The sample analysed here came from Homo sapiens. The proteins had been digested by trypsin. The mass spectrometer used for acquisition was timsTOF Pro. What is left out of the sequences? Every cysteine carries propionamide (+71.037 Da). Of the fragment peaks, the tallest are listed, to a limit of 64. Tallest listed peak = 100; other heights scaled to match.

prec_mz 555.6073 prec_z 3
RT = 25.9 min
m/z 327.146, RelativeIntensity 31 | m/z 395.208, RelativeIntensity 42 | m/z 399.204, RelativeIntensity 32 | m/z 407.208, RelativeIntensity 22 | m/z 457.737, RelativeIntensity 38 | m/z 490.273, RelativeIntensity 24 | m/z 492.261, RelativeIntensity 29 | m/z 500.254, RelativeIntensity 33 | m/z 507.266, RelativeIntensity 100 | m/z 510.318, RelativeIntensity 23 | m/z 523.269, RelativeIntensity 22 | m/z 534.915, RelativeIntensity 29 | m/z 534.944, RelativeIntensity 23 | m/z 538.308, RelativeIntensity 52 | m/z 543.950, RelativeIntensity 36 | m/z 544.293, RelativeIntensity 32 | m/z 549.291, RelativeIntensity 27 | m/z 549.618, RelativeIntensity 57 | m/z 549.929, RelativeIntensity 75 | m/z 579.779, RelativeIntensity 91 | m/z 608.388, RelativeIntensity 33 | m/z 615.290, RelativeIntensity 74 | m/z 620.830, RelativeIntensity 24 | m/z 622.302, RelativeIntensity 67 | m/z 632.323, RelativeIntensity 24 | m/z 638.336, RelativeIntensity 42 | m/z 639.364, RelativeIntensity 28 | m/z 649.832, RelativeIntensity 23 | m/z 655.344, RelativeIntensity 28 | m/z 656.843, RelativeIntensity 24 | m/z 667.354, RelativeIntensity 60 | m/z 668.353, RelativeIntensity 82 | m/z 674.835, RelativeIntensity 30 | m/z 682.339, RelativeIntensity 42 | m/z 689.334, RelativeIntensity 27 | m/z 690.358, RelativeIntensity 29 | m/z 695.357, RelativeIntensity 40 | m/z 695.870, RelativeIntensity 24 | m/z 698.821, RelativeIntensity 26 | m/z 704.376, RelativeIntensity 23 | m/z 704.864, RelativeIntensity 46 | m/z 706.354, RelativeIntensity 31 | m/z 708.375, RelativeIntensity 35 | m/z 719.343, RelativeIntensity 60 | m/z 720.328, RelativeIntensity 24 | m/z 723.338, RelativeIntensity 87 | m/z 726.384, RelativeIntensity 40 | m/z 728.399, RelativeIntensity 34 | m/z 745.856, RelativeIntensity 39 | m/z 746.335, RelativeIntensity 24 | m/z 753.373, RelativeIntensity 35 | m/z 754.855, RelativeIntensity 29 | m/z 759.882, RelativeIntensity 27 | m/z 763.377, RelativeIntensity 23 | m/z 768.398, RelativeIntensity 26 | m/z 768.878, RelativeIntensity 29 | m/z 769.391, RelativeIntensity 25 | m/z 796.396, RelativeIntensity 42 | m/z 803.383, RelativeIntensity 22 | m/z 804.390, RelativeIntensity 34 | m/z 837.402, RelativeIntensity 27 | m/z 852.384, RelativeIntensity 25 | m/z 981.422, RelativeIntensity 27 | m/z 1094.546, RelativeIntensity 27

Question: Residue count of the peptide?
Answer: The peptide has 13 residues.

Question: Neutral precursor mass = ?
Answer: 1663.800 Da, where the mass equals 3 times (m/z − 1.00728).

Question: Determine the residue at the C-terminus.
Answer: It is arginine (R).

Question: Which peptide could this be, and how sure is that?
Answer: RRELEEETN[Deamidated]AFNR
Conf.: 99%

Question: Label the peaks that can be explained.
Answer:
407.21 b6²⁺
507.27 y4
538.31 b4-NH3
549.93 precursor-NH3³⁺
579.78 b9²⁺
615.29 b10²⁺
622.30 y5
667.35 b5-NH3
723.34 y6
745.86 b12²⁺
746.34 y12-NH3²⁺
754.86 y12²⁺
796.40 b6-NH3
852.38 y7
981.42 y8

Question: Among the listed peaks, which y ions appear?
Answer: y4, y5, y6, y7, y8 and y12.

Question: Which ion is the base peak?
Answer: Peak at m/z 507.266, assigned y4: the last 4 residues (AFNR), charge 1+.

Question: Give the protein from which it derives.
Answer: Septin-8 (SEPTIN8, Q92599), residues 388 to 400.

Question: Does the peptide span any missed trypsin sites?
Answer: Yes, 2; the enzyme did not cut after R1 and R2.